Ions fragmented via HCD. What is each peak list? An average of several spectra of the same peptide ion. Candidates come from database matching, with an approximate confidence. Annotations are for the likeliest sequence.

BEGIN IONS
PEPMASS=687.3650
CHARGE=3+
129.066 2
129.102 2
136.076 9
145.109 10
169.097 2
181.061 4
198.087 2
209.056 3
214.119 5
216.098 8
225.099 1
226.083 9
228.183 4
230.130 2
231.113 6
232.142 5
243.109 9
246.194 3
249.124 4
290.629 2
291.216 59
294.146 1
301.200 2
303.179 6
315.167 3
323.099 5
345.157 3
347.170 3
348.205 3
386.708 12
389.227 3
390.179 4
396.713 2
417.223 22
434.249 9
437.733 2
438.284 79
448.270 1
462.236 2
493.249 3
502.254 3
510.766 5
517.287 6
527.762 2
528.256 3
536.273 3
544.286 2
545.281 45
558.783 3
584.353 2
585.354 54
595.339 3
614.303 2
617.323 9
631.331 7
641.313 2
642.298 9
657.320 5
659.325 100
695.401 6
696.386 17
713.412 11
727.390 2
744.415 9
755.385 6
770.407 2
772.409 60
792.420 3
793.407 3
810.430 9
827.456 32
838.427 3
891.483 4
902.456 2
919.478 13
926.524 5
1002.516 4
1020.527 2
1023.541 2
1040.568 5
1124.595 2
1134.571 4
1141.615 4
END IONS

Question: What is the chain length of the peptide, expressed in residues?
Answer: Number of residues: 15.

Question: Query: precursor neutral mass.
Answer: 2059.073 Da, found by subtracting 1.00728 from the m/z and multiplying the difference by 3.

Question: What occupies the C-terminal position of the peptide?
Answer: K, lysine.

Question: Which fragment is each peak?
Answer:
- 145.109: cleaved tag
- 198.087: int(TN-18)
- 214.119: int(NV)
- 216.098: int(TN)
- 231.113: int(FT-18)
- 232.142: b1
- 243.109: int(NQ)
- 249.124: int(FT)
- 291.216: y1
- 303.179: b2
- 315.167: int(TNV)
- 389.227: a3
- 390.179: int(NQF)
- 417.223: b3
- 438.284: y2
- 462.236: int(FTNV)
- 517.287: a4
- 528.256: b4-17
- 545.281: b4
- 585.354: y3
- 631.331: a5
- 641.313: b5-18
- 642.298: b5-17
- 659.325: b5
- 695.401: y4-18
- 696.386: y4-17
- 713.412: y4
- 744.415: a6
- 755.385: b6-17
- 772.409: b6
- 810.430: y5-17
- 827.456: y5
- 891.483: a7
- 902.456: b7-17
- 919.478: b7
- 926.524: y6
- 1002.516: b8-18
- 1020.527: b8
- 1023.541: y7-17
- 1040.568: y7
- 1124.595: y8-17
- 1134.571: b9
- 1141.615: y8

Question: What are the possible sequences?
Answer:
  [iTRAQ4plex]-SANQNLFTNVNQFFK[iTRAQ4plex] (confidence 99%)

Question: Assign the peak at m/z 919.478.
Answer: m/z 919.478 corresponds to b7, i.e. the first 7 residues (SANQNLF), charge 1+.

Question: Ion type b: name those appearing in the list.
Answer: b1, b2, b3, b4, b5, b6, b7, b8 and b9.